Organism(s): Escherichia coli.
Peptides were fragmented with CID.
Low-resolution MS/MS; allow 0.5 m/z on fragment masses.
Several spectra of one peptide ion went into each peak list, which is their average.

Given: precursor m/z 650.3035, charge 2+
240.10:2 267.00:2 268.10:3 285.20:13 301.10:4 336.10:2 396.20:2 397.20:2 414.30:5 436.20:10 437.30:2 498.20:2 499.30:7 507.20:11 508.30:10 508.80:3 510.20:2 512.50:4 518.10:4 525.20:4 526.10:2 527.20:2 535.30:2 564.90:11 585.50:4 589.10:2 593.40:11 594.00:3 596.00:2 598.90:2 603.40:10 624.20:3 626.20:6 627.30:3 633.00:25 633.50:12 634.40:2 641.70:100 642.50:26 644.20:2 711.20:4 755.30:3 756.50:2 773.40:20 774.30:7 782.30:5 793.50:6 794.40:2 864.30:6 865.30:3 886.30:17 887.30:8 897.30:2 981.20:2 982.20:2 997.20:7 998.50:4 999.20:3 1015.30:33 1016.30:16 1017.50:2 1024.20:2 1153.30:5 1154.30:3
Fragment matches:
436.20	y3 +C[+57.0215]EK
507.20	y4 +A
773.40	y6 +EH
886.30	y7 +I
1015.30	y8 +E
564.90	y9^2 +I
593.40	y10^2 +G
285.20	b3 +NGI
414.30	b4 +E
527.20	b5 +I
793.50	b7 +EH
864.30	b8 +A
1153.30	b10 +C[+57.0215]E
626.20	y5-18
755.30	y6-18
998.50	y8-17
267.00	b3-18
268.10	b3-17
396.20	b4-18
397.20	b4-17
641.70	precursor-18^2
437.30	y3 iso1
774.30	y6 iso1
794.40	b7 iso1
865.30	b8 iso1
887.30	y7 iso1
1016.30	y8 iso1
1154.30	b10 iso1
Best candidate: NGIEIEHAC[+57.0215]EK (prob. 0.99)
Modifications: carbamidomethylation on C9
Monoisotopic mass: 1298.5925 Da
Intensity explained: 64%
Bond coverage: 8 of 10
Residues the ladder does not order: E6-H7, C9-E10